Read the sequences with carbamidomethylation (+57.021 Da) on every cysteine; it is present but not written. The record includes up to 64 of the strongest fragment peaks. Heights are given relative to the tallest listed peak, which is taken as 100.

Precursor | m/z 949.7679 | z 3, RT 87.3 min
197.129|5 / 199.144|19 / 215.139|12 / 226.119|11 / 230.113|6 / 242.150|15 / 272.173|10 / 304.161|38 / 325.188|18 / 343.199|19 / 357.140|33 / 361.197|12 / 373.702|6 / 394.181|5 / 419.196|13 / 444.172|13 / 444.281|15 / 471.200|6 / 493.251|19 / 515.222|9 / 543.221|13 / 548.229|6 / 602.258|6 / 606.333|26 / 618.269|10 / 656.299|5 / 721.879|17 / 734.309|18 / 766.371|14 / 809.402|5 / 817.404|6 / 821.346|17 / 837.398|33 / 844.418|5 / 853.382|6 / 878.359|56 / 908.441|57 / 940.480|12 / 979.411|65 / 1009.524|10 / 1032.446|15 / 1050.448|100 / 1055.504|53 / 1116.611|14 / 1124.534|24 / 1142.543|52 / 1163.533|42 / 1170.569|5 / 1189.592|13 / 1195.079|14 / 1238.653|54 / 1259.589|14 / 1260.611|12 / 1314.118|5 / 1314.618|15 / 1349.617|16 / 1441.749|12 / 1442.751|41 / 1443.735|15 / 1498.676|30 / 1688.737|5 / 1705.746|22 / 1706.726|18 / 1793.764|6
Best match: HGAQVLCAAFSPSGDWLATGSWEDER [0.99]
PTMs: only the fixed ones; Elemental formula: C124H179N35O41S; Calculated mass: 2846.2718 Da; Matched intensity: 64%; Protein: WD domain G-beta repeat protein (MXAN_1658, Q1DBR3); Protein positions: 119-144; Residues whose order the peaks leave open: H1-Q4, P12-D15, E25-R26
Peak identities:
ion	m/z
int ATG	230.11
y2	304.16
int LATG	343.20
int PSGD	357.14
b4	394.18
y3	419.20
b5	493.25
int PSGDW	543.22
y4	548.23
b6	606.33
int PSGDWL	656.30
y5	734.31
b7	766.37
y6	821.35
b8	837.40
y15++	853.38
y7	878.36
b9	908.44
y8	979.41
y9-H2O	1032.45
y9	1050.45
b10	1055.50
b11-H2O	1124.53
b11	1142.54
y10	1163.53
y11	1349.62
b15	1498.68
y15-NH3	1688.74
y15	1705.75

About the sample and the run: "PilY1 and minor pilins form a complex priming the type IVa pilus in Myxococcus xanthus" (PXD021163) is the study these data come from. In terms of species, the sample is from Myxococcus xanthus DK 1622. Experimental condition: strain: DK1622 derivative. enzyme=trypsin. The peptides were measured on Q Exactive.